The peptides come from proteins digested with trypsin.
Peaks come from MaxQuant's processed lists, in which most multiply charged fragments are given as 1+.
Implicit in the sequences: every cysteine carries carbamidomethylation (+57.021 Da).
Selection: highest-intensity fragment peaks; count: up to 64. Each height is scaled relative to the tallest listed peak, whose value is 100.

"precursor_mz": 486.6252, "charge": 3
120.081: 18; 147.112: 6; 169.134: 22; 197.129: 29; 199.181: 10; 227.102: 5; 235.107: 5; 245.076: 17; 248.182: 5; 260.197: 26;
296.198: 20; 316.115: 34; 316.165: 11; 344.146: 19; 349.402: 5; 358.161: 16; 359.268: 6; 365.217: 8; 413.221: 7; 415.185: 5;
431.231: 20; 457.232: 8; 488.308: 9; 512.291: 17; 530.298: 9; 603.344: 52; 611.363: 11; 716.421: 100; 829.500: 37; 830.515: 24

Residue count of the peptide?
Peptide length = 13 residues.

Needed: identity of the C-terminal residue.
K (lysine).

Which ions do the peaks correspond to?
120.081: imm F
147.112: y1
169.134: int VP-CO
197.129: int VP
235.107: b2
245.076: int DE
260.197: y2
296.198: int VPV
316.165: b3-H2O
344.146: int DEV
358.161: int LDE
359.268: y3
413.221: b4-H2O
431.231: b4
457.232: int LDEV
488.308: y4
512.291: b5-H2O
530.298: b5
603.344: y5
611.363: b6-H2O
716.421: y6
829.500: y7

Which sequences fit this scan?
FSVPVVLLDEVLK
Assignment confidence: 99%
Other contenders: none close

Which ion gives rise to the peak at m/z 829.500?
The signal at m/z 829.500 is annotated y7: the last 7 residues (LLDEVLK), charge 1+.

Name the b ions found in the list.
b2, b4 and b5.

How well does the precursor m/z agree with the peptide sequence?
Using the theoretical m/z of 486.6253, one obtains an error of -0.2 ppm.

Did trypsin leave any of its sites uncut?
Count: 0.